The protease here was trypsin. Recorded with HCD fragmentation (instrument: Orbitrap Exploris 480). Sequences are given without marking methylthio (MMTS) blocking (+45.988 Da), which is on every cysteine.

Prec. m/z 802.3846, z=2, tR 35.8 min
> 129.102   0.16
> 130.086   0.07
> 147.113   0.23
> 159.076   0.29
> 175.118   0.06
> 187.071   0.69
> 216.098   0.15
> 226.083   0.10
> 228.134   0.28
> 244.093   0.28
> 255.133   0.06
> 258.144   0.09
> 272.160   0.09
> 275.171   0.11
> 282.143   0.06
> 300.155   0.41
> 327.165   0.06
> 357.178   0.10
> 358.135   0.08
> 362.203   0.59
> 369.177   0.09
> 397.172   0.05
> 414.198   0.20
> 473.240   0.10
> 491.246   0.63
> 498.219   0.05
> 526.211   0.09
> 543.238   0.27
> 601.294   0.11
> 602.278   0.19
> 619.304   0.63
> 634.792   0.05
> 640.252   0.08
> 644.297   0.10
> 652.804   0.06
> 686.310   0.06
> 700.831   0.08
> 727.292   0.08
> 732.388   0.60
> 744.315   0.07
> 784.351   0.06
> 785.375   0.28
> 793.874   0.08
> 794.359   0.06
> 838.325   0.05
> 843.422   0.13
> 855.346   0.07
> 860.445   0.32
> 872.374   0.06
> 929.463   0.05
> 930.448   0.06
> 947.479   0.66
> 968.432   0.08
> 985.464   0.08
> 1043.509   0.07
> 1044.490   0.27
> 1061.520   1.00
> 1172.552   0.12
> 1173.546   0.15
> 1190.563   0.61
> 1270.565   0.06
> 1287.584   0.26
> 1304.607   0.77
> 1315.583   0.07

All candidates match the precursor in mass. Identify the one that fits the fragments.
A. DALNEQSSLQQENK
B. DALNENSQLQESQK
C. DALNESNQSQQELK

(B)
Matching b and y ions: 9 for A, 19 for B and 13 for C.

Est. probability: 99%
Peak assignments: 129.102 [y1-H2O+]; 130.086 [y1-NH3+]; 147.113 [y1+]; 159.076 [a2+]; 187.071 [b2+]; 216.098 [SQ internal]; 226.083 [NE-H2O internal]; 228.134 [LN internal]; 244.093 [NE internal]; 258.144 [y2-NH3+]; 272.160 [a3+]; 275.171 [y2+]; 282.143 [b3-H2O+]; 300.155 [b3+]; 357.178 [LNE internal]; 358.135 [NEN internal]; 362.203 [y3+]; 397.172 [b4-NH3+]; 414.198 [b4+]; 473.240 [y4-H2O+]; 491.246 [y4+]; 526.211 [b5-NH3+]; 543.238 [b5+]; 601.294 [y5-H2O+]; 602.278 [y5-NH3+]; 619.304 [y5+]; 640.252 [b6-NH3+]; 644.297 [y11-NH3++]; 652.804 [y11++]; 700.831 [y12-NH3++]; 727.292 [b7-NH3+]; 732.388 [y6+]; 744.315 [b7+]; 793.874 [p-NH3++]; 843.422 [y7-NH3+]; 855.346 [b8-NH3+]; 860.445 [y7+]; 872.374 [b8+]; 929.463 [y8-H2O+]; 930.448 [y8-NH3+]; 947.479 [y8+]; 968.432 [b9-NH3+]; 985.464 [b9+]; 1043.509 [y9-H2O+]; 1044.490 [y9-NH3+]; 1061.520 [y9+]; 1172.552 [y10-H2O+]; 1173.546 [y10-NH3+]; 1190.563 [y10+]; 1287.584 [y11-NH3+]; 1304.607 [y11+]